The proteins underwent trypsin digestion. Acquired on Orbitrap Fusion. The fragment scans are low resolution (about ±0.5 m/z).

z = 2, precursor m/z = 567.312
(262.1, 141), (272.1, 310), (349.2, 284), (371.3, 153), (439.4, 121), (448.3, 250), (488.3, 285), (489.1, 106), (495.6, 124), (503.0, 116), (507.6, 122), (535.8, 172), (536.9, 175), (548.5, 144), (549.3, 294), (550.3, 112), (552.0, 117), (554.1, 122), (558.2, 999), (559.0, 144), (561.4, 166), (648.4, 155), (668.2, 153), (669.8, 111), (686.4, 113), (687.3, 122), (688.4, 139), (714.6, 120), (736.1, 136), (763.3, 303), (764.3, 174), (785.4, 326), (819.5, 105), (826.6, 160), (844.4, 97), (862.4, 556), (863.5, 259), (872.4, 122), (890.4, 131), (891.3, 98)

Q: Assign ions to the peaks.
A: 262.1 = y(2) +SR, 349.2 = y(3) +S, 448.3 = y(4) +V, 561.4 = y(5) +L, 648.4 = y(6) +S, 763.3 = y(7) +D, 862.4 = y(8) +V, 488.3 = y(9)^2 +I, 272.1 = b(3) +SAI, 371.3 = b(4) +V, 686.4 = b(7) +DSL, 785.4 = b(8) +V, 872.4 = b(9) +S, 558.2 = precursor-H2O^2, 764.3 = y(7) iso1, 863.5 = y(8) iso1

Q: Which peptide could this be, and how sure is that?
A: SAIVDSLVSSR
Chance of being right: 99%
Competing matches: none in contention

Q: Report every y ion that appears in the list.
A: y2, y3, y4, y5, y6, y7, y8 and y9.